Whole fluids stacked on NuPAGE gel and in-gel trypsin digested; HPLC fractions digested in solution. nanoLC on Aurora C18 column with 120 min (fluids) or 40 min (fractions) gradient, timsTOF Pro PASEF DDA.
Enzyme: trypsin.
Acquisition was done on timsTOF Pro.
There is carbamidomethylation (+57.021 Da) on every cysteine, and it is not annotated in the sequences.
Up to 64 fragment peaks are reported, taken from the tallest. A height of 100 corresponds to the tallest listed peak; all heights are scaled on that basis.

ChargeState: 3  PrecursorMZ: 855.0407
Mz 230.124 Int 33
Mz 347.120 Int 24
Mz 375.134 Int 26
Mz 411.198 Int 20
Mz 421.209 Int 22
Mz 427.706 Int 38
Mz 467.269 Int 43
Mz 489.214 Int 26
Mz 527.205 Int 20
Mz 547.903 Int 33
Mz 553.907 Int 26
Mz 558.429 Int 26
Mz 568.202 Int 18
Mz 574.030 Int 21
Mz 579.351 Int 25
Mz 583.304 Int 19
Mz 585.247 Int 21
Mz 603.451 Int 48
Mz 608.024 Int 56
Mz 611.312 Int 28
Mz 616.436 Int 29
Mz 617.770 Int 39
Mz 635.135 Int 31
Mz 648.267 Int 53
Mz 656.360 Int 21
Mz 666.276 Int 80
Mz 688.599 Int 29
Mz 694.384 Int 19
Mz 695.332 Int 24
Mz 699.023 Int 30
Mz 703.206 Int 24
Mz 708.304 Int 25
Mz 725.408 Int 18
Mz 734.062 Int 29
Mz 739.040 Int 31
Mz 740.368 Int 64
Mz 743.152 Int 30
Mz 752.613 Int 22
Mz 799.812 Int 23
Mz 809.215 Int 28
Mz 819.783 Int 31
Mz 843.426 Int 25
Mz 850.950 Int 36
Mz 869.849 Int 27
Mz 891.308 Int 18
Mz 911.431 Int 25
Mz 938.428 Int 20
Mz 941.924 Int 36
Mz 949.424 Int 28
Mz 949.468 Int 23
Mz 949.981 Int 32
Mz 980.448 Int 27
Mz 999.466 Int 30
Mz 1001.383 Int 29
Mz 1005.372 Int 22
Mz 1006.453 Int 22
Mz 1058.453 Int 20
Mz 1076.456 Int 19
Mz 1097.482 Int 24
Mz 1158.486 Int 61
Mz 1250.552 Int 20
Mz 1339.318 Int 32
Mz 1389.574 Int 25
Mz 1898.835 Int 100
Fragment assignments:
y5	579.351
y6	694.384
y7²⁺	427.706
y8	911.431
y10	1158.486
y17²⁺	949.424
b7	666.276
b11	1076.456
y9-H2O	980.448
b7-H2O	648.267
b11-H2O	1058.453
internal PQNA	411.198
Likeliest peptide: DGYSGSVPQNAVETCSGCDIYVGK
Assignment confidence: 90%
Alternative assignments: none
Mods: only the fixed ones; Formula: C106H163N29O41S2; Theoretical neutral mass: 2562.1003 Da; Error: +0.0 ppm; Share of listed intensity explained: 21%; Cleavages seen: 7 of 23; Observed mass: 2562.100 Da; Order not shown by the fragments: D1-V7, P8-A11, V12-T14, C15-S16, I20-K24